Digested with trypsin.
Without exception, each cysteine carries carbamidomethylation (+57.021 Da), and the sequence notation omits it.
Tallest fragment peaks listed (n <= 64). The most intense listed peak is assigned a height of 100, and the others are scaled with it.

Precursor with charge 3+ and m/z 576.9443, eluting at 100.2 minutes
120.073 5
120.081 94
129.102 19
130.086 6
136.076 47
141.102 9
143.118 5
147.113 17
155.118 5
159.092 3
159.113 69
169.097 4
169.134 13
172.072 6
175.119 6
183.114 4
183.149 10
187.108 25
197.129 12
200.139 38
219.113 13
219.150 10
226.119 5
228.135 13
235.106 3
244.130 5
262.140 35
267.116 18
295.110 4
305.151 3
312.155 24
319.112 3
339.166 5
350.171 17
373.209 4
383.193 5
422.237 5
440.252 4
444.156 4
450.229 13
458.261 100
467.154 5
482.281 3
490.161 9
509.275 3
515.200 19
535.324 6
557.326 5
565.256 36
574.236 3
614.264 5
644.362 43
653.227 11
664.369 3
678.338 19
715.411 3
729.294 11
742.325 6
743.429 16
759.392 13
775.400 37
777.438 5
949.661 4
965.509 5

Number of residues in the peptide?
16 residues.

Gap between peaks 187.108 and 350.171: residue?
Gap: 163.063 | Match: tyrosine (Y) | Residue mass: 163.063

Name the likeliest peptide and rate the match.
SVYMGDADFVSVPVDK (prob. 99%)

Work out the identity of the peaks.
* 458.261 = y4+
* 120.081 = Imm-F
* 159.113 = a2+
* 136.076 = Imm-Y
* 644.362 = y6+
* 262.140 = y2+
* 187.108 = b2+
* 312.155 = internal PVD
* 129.102 = y1-H2O+
* 267.116 = internal YM-CO
* 350.171 = b3+
* 147.113 = y1+
* 743.429 = y7+
* 169.134 = internal VP-CO
* 197.129 = internal VP
* 130.086 = y1-NH3+
* 557.326 = y5+
* 244.130 = y2-H2O+
* 295.110 = internal YM
* 440.252 = y4-H2O+
* 169.097 = b2-H2O+